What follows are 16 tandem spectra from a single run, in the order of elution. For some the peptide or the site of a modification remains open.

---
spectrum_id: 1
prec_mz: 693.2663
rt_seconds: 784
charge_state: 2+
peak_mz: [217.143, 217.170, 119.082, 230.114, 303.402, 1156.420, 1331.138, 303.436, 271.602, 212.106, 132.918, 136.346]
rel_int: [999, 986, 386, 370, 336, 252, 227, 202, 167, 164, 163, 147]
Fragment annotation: y9 1156.420, b2 +TQ 230.114, b2-H2O 212.106
Putative peptide: TQC[Carbamidomethyl]C[Carbamidomethyl]TGEQC[Carbamidomethyl]NK
Chance of being right: 60%

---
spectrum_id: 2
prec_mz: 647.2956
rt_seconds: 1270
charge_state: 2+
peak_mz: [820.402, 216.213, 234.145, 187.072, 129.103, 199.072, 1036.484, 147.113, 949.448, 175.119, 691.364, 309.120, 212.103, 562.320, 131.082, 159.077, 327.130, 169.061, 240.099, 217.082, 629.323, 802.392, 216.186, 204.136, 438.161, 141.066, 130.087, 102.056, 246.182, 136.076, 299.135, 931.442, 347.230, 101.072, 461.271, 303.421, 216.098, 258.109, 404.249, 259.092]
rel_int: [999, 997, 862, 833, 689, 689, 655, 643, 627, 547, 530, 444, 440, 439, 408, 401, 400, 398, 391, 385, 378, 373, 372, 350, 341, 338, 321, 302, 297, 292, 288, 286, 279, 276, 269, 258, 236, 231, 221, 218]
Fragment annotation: y1 +K 147.113, y2 +S 234.145, y3 +L 347.230, y4 +N 461.271, y5 +T 562.320, y6 +E 691.364, y7 +E 820.402, y8 +E 949.448, y9 +S 1036.484, b2 +EG 187.072, b3 +A 258.109, y1-H2O 129.103, y1-NH3 130.087, y7-H2O 802.392, y8-H2O 931.442, b2-H2O 169.061, b3-H2O 240.099, b4-H2O 327.130, a1 102.056, a2 159.077, int. SE-H2O 199.072, int. TN 216.098, int. SE 217.082, int. EE 259.092
Putative peptide: EGASEEETNLSK
Chance of being right: 99%
PTMs: none | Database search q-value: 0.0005

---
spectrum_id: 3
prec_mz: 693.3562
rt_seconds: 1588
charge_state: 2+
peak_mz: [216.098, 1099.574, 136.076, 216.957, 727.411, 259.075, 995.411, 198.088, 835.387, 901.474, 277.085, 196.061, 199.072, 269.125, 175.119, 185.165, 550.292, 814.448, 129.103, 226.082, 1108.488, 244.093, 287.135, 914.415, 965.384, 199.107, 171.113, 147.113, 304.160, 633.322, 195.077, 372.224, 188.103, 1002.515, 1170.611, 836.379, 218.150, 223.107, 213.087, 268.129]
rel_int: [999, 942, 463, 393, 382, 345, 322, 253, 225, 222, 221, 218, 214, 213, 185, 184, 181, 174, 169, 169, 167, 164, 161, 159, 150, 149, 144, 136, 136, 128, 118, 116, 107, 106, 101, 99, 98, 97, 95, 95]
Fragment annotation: y1 +R 175.119, y7 727.411, y8 +S 814.448, y9 +S 901.474, y10 +T 1002.515, y11 +P 1099.574, y11++ 550.292, y12 +A 1170.611, b2 +NT 216.098, b3 +A 287.135, b2-H2O 198.088, b2-NH3 199.072, b3-H2O 269.125, a2 188.103, int. PT-CO 171.113, int. PT 199.107
Putative peptide: NTAPTSSPSVTAPR
Chance of being right: 99%
PTMs: none | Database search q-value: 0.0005

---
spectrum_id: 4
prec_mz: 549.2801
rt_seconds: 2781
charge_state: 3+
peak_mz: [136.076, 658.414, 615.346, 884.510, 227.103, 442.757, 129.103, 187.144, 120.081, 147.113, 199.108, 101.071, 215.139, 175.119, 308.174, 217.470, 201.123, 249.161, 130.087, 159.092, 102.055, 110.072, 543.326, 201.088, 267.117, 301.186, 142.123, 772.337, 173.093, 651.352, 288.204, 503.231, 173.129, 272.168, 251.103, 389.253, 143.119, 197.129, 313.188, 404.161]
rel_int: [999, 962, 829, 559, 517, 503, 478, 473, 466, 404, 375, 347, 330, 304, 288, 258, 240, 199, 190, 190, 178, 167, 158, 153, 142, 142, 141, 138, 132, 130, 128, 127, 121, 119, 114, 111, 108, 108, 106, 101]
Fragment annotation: y1 +R 175.119, y2 +L 288.204, y3 +T 389.253, y5 +PE 615.346, y5++ 308.174, b3 +M[Oxidation]QQ 404.161, b4 +V 503.231, b7-H2O 772.337, imm Q 101.071, imm E 102.055
Putative peptide: M[Oxidation]QQVEASLQPETLR
Chance of being right: 90%
PTMs: oxidation on M1 | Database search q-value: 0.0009

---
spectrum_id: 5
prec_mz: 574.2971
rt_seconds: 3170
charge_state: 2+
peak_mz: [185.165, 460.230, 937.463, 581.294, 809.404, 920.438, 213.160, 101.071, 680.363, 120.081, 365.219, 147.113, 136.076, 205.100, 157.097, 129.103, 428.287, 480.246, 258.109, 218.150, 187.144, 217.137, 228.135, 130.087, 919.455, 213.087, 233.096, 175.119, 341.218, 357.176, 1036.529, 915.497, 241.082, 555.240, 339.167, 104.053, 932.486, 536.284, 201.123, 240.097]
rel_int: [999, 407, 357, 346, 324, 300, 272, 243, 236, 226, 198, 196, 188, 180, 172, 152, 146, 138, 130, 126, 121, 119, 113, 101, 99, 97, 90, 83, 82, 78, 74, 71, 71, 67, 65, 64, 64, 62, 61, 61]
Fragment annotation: y1 +K 147.113, y4 +PAL 428.287, y8 915.497, b2 +TM 233.096, y1-H2O 129.103, y1-NH3 130.087, a2 205.100, imm Q 101.071, imm M 104.053
Putative peptide: TMEQVMPALK
Chance of being right: 90%
PTMs: none | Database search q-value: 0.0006

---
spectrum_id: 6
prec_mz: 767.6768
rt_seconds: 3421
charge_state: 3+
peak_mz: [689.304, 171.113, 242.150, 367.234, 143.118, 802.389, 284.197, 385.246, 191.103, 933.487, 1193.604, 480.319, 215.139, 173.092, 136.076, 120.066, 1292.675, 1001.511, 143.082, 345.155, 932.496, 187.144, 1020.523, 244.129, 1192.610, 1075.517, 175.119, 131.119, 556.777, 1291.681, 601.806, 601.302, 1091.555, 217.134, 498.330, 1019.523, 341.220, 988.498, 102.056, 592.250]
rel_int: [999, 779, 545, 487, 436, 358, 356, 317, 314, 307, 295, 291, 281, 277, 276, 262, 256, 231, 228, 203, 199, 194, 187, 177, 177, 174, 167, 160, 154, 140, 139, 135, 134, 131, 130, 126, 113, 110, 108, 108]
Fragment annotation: y1 +R 175.119, y5 592.250, y6 +P 689.304, y6++ 345.155, y7 +L 802.389, y9 +SV 988.498, y10 +S 1075.517, b2 +AV 171.113, a2 143.118, int. VLPG 367.234, imm E 102.056, imm Y 136.076
Putative peptide: AVQNSC[Carbamidomethyl]GC[Carbamidomethyl]YSVSSVLPGC[Carbamidomethyl]AER
Chance of being right: 90%
PTMs: carbamidomethylation on C6, carbamidomethylation on C8 and carbamidomethylation on C18 | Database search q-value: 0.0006

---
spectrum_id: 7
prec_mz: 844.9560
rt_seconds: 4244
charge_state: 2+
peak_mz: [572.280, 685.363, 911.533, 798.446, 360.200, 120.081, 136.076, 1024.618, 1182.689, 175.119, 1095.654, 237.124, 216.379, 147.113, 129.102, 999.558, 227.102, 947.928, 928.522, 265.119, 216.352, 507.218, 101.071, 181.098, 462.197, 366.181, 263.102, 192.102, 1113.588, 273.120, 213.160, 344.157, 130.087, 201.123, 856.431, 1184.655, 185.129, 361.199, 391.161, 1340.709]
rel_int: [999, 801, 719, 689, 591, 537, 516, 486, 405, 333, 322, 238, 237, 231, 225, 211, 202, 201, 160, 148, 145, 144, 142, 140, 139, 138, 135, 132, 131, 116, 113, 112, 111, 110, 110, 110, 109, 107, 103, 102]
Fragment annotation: y1 +R 175.119, y3 +QG 360.200, y5 +PD 572.280, y6 +L 685.363, y7 +I 798.446, y8 +L 911.533, y9 +L 1024.618, y10 +A 1095.654, y11 +S 1182.689, b2 +YT 265.119, b5 +GNA 507.218, a2 237.124, int. AL 185.129, int. TGN 273.120, int. TGNA 344.157, imm Q 101.071, imm Y 136.076
Putative peptide: YTGNASALLILPDQGR
Chance of being right: 99%
PTMs: none | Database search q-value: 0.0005

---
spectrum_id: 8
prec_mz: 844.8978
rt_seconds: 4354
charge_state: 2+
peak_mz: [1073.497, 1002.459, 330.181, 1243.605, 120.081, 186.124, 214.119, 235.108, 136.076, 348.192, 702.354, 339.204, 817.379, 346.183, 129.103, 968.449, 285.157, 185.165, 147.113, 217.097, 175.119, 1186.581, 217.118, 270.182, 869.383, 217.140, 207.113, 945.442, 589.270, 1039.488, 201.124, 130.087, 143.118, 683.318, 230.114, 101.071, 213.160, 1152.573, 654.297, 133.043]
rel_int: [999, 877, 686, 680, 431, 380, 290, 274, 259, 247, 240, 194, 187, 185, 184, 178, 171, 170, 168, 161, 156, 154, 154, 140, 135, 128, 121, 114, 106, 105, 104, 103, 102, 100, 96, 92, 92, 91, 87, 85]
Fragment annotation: y1 +K 147.113, y6 683.318, y9 +ENL 1039.488, y10 +L 1152.573, y1-H2O 129.103, y1-NH3 130.087, y2-NH3 217.118, imm Q 101.071, imm F 120.081, imm Y 136.076
Putative peptide: GSTQYLENLGFNMSK
Chance of being right: 90%
PTMs: none | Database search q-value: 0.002
Probable second peptide in the scan: FSLVGIAGQDLNEGNR [z=2] - y1 175.119, b2 235.108, y3 346.183, b3 348.192, y5 589.270, y6 702.354, y7 817.379, y8 945.442, y9 1002.459, y10 1073.497, y11 1186.581, y12 1243.605

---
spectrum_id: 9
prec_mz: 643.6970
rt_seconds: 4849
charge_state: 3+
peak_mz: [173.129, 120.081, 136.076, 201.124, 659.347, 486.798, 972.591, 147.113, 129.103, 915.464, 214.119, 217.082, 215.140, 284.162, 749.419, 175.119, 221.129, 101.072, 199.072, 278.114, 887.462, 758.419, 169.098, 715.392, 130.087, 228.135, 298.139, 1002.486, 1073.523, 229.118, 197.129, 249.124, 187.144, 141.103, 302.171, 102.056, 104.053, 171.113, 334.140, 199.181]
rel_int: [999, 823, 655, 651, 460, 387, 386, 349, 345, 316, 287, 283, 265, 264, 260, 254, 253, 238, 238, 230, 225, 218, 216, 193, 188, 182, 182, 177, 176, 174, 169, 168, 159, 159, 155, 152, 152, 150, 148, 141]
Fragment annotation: y1 +K 147.113, y6 749.419, b2 +TV 201.124, b3 +T 302.171, y1-H2O 129.103, y1-NH3 130.087, b3-H2O 284.162, a2 173.129, imm Q 101.072, imm F 120.081
Putative peptide: TVTVTVGPAGPTVVDFQLK
Chance of being right: 60%

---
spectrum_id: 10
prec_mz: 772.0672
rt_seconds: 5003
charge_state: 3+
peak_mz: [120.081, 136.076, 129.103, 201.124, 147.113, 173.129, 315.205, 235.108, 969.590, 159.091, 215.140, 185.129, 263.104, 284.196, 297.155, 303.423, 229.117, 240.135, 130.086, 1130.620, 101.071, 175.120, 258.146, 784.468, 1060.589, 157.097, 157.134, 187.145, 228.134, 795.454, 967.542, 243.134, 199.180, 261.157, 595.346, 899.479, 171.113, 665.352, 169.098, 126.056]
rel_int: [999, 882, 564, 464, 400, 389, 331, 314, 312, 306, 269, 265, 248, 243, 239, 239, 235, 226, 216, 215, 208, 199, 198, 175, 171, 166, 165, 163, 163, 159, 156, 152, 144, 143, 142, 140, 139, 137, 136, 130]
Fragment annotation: y1 +K 147.113, y5 595.346, y7 +TV 795.454, y9 +TA 967.542, y10 +Y 1130.620, b2 +GV 157.097, b3 +T 258.146, y1-NH3 130.086, b3-H2O 240.135, a2 129.103, int. PA 169.098, int. VT-CO 173.129, int. VT 201.124, int. LE-CO 215.140, int. DL 229.117, int. LE 243.134, int. PAQ 297.155, imm Q 101.071, imm F 120.081, imm Y 136.076
Putative peptide: GVTVSDLEPAQSYTATVTTVFK
Chance of being right: 90%
PTMs: none | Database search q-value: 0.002

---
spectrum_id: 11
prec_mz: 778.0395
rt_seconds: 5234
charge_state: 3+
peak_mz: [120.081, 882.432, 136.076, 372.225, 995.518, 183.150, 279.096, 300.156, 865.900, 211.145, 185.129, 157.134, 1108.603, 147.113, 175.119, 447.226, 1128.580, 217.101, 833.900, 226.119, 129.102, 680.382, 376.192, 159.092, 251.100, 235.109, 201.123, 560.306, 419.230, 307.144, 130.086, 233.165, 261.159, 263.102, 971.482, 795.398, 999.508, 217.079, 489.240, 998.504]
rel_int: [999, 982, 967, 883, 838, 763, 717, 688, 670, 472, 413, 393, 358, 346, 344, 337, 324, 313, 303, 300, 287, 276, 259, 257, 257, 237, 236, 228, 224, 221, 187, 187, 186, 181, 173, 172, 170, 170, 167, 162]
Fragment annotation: y1 +K 147.113, y3 +PQ 372.225, y15++ 865.900, b2 +YD 279.096, b4 +LP 489.240, y1-H2O 129.102, y1-NH3 130.086, y15-CH4SO++ 833.900, a2 251.100, imm F 120.081, imm Y 136.076
Putative peptide: YDLPIPLEHMGM[Oxidation]VDAFDPQK
Chance of being right: 60%
Other candidates: YDLPIPLEHM[Oxidation]GMVDAFDPQK (confidence 30%)
The fragments leave the site open.

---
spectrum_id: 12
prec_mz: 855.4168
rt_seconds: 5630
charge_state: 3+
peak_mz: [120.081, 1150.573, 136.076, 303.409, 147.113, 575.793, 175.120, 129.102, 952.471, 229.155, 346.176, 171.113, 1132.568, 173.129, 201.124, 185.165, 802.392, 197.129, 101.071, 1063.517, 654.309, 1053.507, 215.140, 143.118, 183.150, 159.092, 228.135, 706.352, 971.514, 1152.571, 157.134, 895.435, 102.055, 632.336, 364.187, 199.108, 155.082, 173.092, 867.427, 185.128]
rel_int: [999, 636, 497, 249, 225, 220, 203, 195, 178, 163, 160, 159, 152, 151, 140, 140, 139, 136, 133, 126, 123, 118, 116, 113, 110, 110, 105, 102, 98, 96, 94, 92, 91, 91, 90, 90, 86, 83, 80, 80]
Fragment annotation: y1 +K 147.113, y6 654.309, y8 +LQ 895.435, y9 +G 952.471, y10 +T 1053.507, y11 +P 1150.573, y11++ 575.793, y12++ +L 632.336, b3 +YSL 364.187, y1-H2O 129.102, y11-H2O 1132.568, b3-H2O 346.176, int. GL-CO 143.118, int. GL 171.113, int. SL-CO 173.129, int. PT 199.108, int. SL 201.124, imm Q 101.071, imm E 102.055, imm F 120.081, imm Y 136.076
Putative peptide: YSLVMEADSGTFLPTGLQFTGSDK
Chance of being right: 90%
PTMs: none | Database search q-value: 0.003

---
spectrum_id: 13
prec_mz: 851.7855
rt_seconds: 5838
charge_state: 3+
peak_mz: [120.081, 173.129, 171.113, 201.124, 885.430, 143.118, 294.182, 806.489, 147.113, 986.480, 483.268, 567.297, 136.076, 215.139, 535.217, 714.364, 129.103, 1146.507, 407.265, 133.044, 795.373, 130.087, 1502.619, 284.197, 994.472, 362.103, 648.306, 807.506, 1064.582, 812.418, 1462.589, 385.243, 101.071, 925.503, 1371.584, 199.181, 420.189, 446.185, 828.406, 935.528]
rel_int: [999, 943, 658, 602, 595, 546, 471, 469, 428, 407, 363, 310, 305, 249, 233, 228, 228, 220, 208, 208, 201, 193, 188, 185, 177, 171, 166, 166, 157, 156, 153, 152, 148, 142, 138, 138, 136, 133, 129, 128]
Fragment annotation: y4 483.268, y7 +PLL 806.489, y8 +E 935.528, y9 +E 1064.582, a2 199.181, imm Q 101.071, imm Y 136.076
Putative peptide: LIPANYADGVYQALEEPLLPNPR
Chance of being right: 60%
Probable second peptide in the scan: AVLTSQETLFGGSDC[Carbamidomethyl]TGNFC[Carbamidomethyl]LFK [z=3] - y1 147.113, b2 171.113, b3 284.197, y2 294.182, b4 385.243, y3 407.265, y4 567.297, y5 714.364, y6 828.406, y7 885.430, y8 986.480, y9 1146.507

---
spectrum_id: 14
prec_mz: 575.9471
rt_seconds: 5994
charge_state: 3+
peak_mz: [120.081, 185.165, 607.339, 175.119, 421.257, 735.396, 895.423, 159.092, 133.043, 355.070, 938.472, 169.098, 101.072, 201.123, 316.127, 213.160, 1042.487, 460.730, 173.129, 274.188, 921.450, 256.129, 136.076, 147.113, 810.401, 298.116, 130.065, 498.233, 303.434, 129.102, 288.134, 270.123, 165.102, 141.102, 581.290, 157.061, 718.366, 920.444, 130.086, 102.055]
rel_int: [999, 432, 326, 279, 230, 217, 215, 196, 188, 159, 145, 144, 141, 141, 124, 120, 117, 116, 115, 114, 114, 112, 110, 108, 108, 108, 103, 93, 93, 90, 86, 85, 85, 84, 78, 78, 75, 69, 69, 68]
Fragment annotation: y1 +R 175.119, y2 +V 274.188, y3 +F 421.257, y4 +W 607.339, y5 +Q 735.396, y6 +C[Carbamidomethyl] 895.423, y7 +F 1042.487, b2 +EW 316.127, y5-NH3 718.366, b2-H2O 298.116, b4-H2O 498.233, a1 102.055, a2 288.134, int. PA-CO 141.102, int. PA 169.098, int. IS-CO 173.129, int. IS 201.123, int. SPA 256.129, imm Q 101.072, imm F 120.081, imm C(cam) 133.043, imm W 159.092
Putative peptide: EWISPAFC[Carbamidomethyl]QWFVR
Chance of being right: 99%
PTMs: carbamidomethylation on C8 | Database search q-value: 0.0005

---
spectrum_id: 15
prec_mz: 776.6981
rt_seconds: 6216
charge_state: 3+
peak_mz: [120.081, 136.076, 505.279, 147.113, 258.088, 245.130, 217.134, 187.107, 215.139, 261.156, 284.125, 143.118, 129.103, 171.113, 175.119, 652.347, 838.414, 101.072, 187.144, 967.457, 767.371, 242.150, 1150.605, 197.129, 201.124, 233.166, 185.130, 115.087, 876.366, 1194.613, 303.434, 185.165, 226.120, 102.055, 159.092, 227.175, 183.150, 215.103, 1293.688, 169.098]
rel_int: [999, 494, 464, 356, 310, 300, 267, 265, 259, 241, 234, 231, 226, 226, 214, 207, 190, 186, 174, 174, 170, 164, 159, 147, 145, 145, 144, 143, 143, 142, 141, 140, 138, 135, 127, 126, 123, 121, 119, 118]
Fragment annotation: y1 +K 147.113, y2 +N 261.156, y4 +PF 505.279, y5 +F 652.347, y6 +D 767.371, y7 +A 838.414, y8 +E 967.457, b7 876.366, y1-H2O 129.103, imm Q 101.072, imm E 102.055, imm F 120.081, imm Y 136.076
Putative peptide: TMM[Oxidation]YYGLPFIQEADFPFNK
Chance of being right: 55%
Other candidates: TM[Oxidation]MYYGLPFIQEADFPFNK (confidence 35%)
The fragments leave the site open.

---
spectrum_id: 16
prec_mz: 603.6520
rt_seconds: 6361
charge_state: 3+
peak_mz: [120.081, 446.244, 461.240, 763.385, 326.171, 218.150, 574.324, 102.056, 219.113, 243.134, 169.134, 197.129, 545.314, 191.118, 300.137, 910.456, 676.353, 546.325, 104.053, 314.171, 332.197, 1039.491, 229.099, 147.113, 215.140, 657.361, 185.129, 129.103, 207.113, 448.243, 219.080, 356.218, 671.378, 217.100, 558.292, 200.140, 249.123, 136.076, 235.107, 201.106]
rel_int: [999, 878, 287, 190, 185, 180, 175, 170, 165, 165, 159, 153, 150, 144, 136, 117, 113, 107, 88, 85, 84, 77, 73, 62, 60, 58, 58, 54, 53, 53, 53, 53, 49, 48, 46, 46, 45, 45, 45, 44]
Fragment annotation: y1 +K 147.113, y2 +A 218.150, y4 +PM 446.244, y5 +V 545.314, y6 +M 676.353, y7 +S 763.385, y8 +F 910.456, y9 +E 1039.491, b2 +FA 219.113, b3 +L 332.197, b4 +E 461.240, b5 +I 574.324, b6 +P 671.378, y1-H2O 129.103, y2-H2O 200.140, b2-H2O 201.106, a2 191.118, a5 546.325, int. PV-CO 169.134, int. AL 185.129, int. PV 197.129, int. FS-CO 207.113, int. LE-CO 215.140, int. SM 219.080, int. PM 229.099, int. FS 235.107, int. LE 243.134, int. PMA 300.137, int. ALE 314.171, int. PVE 326.171, int. LEI 356.218, imm E 102.056, imm M 104.053, imm F 120.081
Putative peptide: FALEIPVEFSMVPMAK
Chance of being right: 99%
PTMs: none | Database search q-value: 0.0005

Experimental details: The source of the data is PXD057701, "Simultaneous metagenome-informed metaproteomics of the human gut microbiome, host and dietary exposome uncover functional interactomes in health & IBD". The study's record names Homo sapiens and Mus musculus. Stool lysed in 5% SDS, S-trap tryptic digestion, Oasis HLB cleanup; nanoUPLC HSS T3 C18, 155 min gradient; Q Exactive HF-X data-dependent Top10 label-free acquisition. Cleaved with trypsin. Note that fragmentation was by HCD.